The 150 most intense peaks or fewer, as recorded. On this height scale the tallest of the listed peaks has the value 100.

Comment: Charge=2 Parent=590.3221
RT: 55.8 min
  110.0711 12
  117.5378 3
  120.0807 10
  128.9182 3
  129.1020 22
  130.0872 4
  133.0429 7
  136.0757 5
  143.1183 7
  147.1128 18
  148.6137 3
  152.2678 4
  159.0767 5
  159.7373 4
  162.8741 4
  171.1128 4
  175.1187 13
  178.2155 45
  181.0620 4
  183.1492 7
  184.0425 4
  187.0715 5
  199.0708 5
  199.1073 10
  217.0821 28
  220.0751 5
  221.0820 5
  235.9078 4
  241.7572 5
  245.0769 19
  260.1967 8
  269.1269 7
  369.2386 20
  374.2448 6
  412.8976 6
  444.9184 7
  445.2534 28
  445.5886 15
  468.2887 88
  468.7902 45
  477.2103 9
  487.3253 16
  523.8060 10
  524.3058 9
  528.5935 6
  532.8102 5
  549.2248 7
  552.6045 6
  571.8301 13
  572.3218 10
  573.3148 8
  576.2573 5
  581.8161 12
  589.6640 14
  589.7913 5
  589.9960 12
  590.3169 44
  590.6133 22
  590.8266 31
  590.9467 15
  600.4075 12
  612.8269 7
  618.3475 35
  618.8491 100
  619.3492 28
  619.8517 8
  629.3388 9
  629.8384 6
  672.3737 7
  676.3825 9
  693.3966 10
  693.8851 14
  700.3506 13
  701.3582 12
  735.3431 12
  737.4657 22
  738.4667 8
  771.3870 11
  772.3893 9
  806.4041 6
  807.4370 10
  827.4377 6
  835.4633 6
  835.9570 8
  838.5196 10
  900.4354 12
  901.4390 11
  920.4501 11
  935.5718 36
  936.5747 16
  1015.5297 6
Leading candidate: DEPTHILNIK
How sure: high
Could also be: none in contention
Chemical formula: C52H86N14O17
Precursor mass error: +0.1 ppm
Bond coverage: 9 of 9
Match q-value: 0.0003
Order not fixed by the main ion series: none
Assigned peaks:
- imm(H), 110.0711
- y1-H2O+, 129.1020
- y1-NH3+, 130.0872
- y1+, 147.1128
- a2+, 217.0821
- b2+, 245.0769
- y2+, 260.1967
- y6++, 369.2386
- y3+, 374.2448
- y8++, 468.2887
- y8++ iso1, 468.7902
- y4+, 487.3253
- y9-H2O++, 523.8060
- y9-H2O++ iso1, 524.3058
- y9++, 532.8102
- precursor-NH3++, 581.8161
- y5+, 600.4075
- int(PTHILN), 676.3825
- y6+, 737.4657
- y6+ iso1, 738.4667
- b7+, 806.4041
- y7+, 838.5196
- b8+, 920.4501
- y8+, 935.5718
- y8+ iso1, 936.5747
- b9-H2O+, 1015.5297

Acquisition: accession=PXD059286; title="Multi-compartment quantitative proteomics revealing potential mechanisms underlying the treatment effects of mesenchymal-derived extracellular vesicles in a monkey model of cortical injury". The biological source of the sample is Macaca mulatta. Recorded for this sample: material: depleted plasma; health: cortical injury of primary motor cortex; time: 14 days after injury (before second infusion). The digestion used trypsin. Measured on Orbitrap Fusion Lumos (HCD).